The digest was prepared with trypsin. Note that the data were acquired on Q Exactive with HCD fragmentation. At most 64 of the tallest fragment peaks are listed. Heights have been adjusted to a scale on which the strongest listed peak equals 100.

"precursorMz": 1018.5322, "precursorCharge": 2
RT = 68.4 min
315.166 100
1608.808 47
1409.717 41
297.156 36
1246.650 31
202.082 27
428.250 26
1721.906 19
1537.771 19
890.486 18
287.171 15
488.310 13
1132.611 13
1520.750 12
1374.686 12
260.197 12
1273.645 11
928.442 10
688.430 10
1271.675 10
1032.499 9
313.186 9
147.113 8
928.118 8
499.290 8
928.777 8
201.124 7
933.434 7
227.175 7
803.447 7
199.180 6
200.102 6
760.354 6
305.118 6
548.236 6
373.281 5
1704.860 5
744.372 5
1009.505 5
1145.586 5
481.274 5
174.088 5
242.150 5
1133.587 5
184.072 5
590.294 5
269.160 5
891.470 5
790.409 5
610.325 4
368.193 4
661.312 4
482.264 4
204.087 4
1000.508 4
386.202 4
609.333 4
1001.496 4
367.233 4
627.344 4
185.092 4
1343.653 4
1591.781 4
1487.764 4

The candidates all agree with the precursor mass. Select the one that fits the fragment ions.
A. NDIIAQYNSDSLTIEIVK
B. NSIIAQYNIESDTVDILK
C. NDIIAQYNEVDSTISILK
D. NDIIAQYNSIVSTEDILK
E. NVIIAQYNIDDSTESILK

NSIIAQYNIESDTVDILK, labeled B.

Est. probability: 99%
Peak assignments:
m/z 315.17: b3
m/z 1608.81: y14
m/z 1409.72: y12
m/z 297.16: b3-H2O
m/z 1246.65: y11
m/z 202.08: b2
m/z 428.25: b4
m/z 1721.91: y15
m/z 1537.77: y13
m/z 890.49: y8
m/z 287.17: a3
m/z 488.31: y4
m/z 1132.61: y10
m/z 1520.75: y13-NH3
m/z 260.20: y2
m/z 688.43: y6
m/z 313.19: IAQ internal
m/z 147.11: y1
m/z 499.29: b5
m/z 201.12: SI internal
m/z 227.18: II internal
m/z 803.45: y7
m/z 199.18: II-CO internal
m/z 200.10: AQ internal
m/z 373.28: y3
m/z 1704.86: y15-NH3
m/z 481.27: b5-H2O
m/z 174.09: a2
m/z 184.07: b2-H2O
m/z 790.41: b7
m/z 610.33: b6-NH3
m/z 482.26: b5-NH3
m/z 1000.51: b9-NH3
m/z 609.33: b6-H2O
m/z 627.34: b6
m/z 1591.78: y14-NH3
Apparently also in the isolation window: SPFTDLTGAIVSHQWYGR (2+), giving b2 185.09, b5 548.24, y7 933.43, y8 1032.50, y9 1145.59, y11 1273.65, y12 1374.69